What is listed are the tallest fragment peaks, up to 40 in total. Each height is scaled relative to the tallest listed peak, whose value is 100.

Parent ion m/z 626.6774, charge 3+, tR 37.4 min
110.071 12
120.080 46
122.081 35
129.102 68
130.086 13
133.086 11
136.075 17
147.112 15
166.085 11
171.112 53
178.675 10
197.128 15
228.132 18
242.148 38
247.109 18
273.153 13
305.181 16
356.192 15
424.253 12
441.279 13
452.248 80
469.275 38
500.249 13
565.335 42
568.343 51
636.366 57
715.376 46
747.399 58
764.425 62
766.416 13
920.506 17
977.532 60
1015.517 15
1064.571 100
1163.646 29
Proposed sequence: LGAAGVVM(ox)VSGGVQAIFGTK [0.99]
Modifications: oxidation on M8
Calculated monoisotopic mass: 1877.0081 Da
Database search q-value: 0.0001
Protein: PTS system glucose-specific EIICB component (VC_2013, Q9KQI5)
Residues: 465-484
Residues whose order the peaks leave open: L1-G2, A4-V6, G18-T19
Peaks accounted for: 120.08: F immonium, 129.10: y(1)-H2O, 130.09: y(1)-NH3, 147.11: y(1), 171.11: b(2), 228.13: VQ internal, 242.15: b(3), 247.11: VM(ox) internal, 305.18: y(3), 356.19: GVQA internal, 441.28: a(6), 452.25: y(4), 469.28: b(6), 565.34: y(5), 568.34: b(7), 636.37: y(6), 715.38: b(8), 747.40: y(7)-NH3, 764.43: y(7), 920.51: y(9), 977.53: y(10), 1015.52: b(12), 1064.57: y(11), 1163.65: y(12)

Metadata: The biological material was derived from Vibrio cholerae O1 biovar El Tor str. N16961. Protein digestion was performed with trypsin. Data were collected with HCD fragmentation on Q Exactive Plus.